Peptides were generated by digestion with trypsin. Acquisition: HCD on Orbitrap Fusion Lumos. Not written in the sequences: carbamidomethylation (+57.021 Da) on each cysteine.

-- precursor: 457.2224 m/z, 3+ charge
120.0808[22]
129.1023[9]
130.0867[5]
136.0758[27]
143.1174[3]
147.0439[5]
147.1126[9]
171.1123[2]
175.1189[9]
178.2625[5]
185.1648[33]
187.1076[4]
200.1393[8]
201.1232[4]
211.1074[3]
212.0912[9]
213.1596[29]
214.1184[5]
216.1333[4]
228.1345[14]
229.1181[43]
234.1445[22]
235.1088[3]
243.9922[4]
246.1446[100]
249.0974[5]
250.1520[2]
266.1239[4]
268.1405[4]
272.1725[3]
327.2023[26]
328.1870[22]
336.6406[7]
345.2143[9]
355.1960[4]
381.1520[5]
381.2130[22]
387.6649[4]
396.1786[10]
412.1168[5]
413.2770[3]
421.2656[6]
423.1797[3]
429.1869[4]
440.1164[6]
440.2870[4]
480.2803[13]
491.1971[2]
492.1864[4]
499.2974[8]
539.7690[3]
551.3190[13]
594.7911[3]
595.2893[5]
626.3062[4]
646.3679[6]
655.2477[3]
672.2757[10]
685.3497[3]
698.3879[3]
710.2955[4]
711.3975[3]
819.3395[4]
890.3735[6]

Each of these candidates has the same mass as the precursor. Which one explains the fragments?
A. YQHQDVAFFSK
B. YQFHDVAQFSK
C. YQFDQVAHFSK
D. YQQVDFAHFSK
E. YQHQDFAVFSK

E, sequence YQHQDFAVFSK. For the b and y ions, the match counts are 8 for A, 4 for B, 4 for C, 4 for D and 12 for E.

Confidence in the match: 99%
Interpreted peaks:
* 120.0808 = imm(F)
* 129.1023 = y_1-H2O
* 130.0867 = y_1-NH3
* 136.0758 = imm(Y)
* 147.1126 = y_1
* 216.1333 = y_2-H2O
* 234.1445 = y_2
* 336.6406 = b_5^2
* 381.1520 = internal HQD
* 381.2130 = y_3
* 429.1869 = b_3
* 480.2803 = y_4
* 539.7690 = y_9^2
* 551.3190 = y_5
* 594.7911 = y_10-H2O^2
* 595.2893 = y_10-NH3^2
* 655.2477 = b_5-NH3
* 672.2757 = b_5
* 698.3879 = y_6
* 819.3395 = b_6
* 890.3735 = b_7